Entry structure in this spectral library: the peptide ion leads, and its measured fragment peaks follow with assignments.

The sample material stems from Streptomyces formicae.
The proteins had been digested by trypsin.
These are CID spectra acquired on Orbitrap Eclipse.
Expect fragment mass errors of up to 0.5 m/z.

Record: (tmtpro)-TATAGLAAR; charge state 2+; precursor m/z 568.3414
175.1		8 <y1>
229.1		7 <y2-NH3>
230.1		6
300.1		6 <y3-NH3>
353.6		6
362.2		3
378.3		2 <a1>
401.2		2
406.2		16 <b1>
410.2		16
445.8		15
459.3		3 <b2-H2O>
477.2		7 <b2>
481.4		2
487.3		2 <y5>
487.6		2
537.3		5
538.3		2
546.3		30
546.8		2
547.3		8
550.3		3 <a3>
558.3		6 <y6>
558.9		3
559.3		64 <parent-H2O++>
559.9		3
578.3		5 <b3>
631.3		2 <b4-H2O>
649.3		8 <b4>
659.3		11 <y7>
659.8		2
706.4		22 <b5>
730.4		21 <y8>
731.2		2
791.4		3 <a6>
819.5		22 <b6>
831.4		7
832.4		2
890.5		26 <b7>
904.5		3
906.5		17
957.3		2
960.6		2
961.6		35 <b8>
962.4		4
962.9		2
963.6		3
974.6		18
975.5		89
976.5		25
977.6		36
978.1		5
978.6		100
979.6		81
980.6		75
981.6		67
982.7		5
1004.5		3
1005.5		4
1006.5		8
1007.5		3
1008.4		3
1009.5		6
1010.5		2
Conf.: secure

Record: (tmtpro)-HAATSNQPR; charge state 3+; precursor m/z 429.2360
143.1		2
207.6		3
221.6		6 <b1++>
222.1		1
243.1		2
257.1		11 <b2++>
257.6		2
260.6		2
272.2		2 <y2>
278.6		1
289.7		1
292.7		11
293.1		2
334.1		4
341.0		100
341.7		2
343.2		4
351.7		1
358.8		3
368.6		2
377.7		2
378.2		2
386.6		1
395.4		1
400.2		1
408.2		2
408.5		2
409.6		5
410.2		1
411.1		4
413.6		5
414.3		13 <a1>
417.5		17
420.2		3
420.7		2
423.3		27
442.3		9 <b1>
443.1		2 <b1 isotope>
468.3		3
507.8		7 <b7++>
508.3		3
513.3		2 <b2>
514.3		4 <y4>
558.3		5
558.8		2
563.3		4
563.7		1
565.8		1
584.2		1
597.7		1
598.3		1
601.3		5 <y5>
702.4		11 <y6>
703.3		3 <y6 isotope>
773.4		3 <y7>
774.4		1 <y7 isotope>
Conf.: secure

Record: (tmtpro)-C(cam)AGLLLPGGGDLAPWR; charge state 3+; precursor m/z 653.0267
353.7		4
384.2		4
409.6		3
410.2		48 <b5++>
410.7		8
451.3		2
453.1		2
458.2		38 <y3>
459.3		7 <y3 isotope>
466.3		3
466.8		71 <b6++>
467.4		9
482.7		2
485.2		3
497.2		5
504.2		2
511.3		3
513.3		100 <y10++>
513.8		35
514.3		2
515.3		2
529.3		13 <y4>
530.3		3 <y4 isotope>
532.3		5
554.2		3
560.8		10 <y11-H2O++>
561.4		3
568.2		8
569.8		7 <y11++>
570.3		5
572.2		3
592.5		2
593.3		7 <b3>
596.3		2
600.8		2 <b10++>
609.3		8
617.8		4
625.5		2
626.4		2 <y12++>
635.3		3
637.2		3
642.4		4 <y5>
643.7		4
644.2		2
706.4		23 <b4>
707.3		7 <b4 isotope>
714.9		16 <b12++>
715.4		8
749.5		2
750.3		40 <b13++>
750.9		24
814.5		4 <y7>
819.4		41 <b5>
820.4		13 <b5 isotope>
871.4		4 <y8>
892.6		2
900.4		2
928.4		3 <y9>
931.6		3
932.5		74 <b6>
933.5		17 <b6 isotope>
1025.5		93 <y10>
1026.4		32 <y10 isotope>
1138.5		2
Conf.: secure